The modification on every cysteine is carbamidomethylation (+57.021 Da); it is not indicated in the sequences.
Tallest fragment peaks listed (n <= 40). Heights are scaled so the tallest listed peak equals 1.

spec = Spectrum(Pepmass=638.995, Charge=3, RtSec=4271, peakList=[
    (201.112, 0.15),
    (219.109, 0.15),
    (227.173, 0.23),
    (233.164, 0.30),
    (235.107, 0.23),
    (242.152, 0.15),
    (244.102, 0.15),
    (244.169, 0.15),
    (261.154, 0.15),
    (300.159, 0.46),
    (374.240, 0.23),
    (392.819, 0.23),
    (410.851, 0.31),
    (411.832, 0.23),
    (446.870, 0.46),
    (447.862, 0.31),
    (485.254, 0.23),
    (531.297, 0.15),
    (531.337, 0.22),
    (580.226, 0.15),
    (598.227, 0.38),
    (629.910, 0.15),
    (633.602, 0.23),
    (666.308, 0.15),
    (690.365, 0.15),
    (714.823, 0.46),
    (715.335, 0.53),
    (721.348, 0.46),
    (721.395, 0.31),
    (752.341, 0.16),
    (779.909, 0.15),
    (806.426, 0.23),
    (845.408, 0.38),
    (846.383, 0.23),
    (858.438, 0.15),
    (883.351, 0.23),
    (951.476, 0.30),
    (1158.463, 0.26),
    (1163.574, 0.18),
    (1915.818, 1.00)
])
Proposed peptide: ILFIPYALCDRDGYAK
Probability: 90%
Bonds covered: 4 of 15
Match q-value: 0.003
Assignments: 227.173 b(2) | 374.240 b(3) | 666.308 y(11)^2+ | 714.823 y(12)^2+

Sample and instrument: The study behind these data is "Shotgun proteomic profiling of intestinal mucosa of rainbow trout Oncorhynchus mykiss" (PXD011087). The sample was taken from Oncorhynchus mykiss. Sample conditions: material: posterior intestinal mucosa; treatment: mock exposure (sterile tryptic soya broth); time: 3 days post exposure; extract: FASP tryptic digest. Protease for the digest: trypsin. MS/MS acquired on TripleTOF 5600.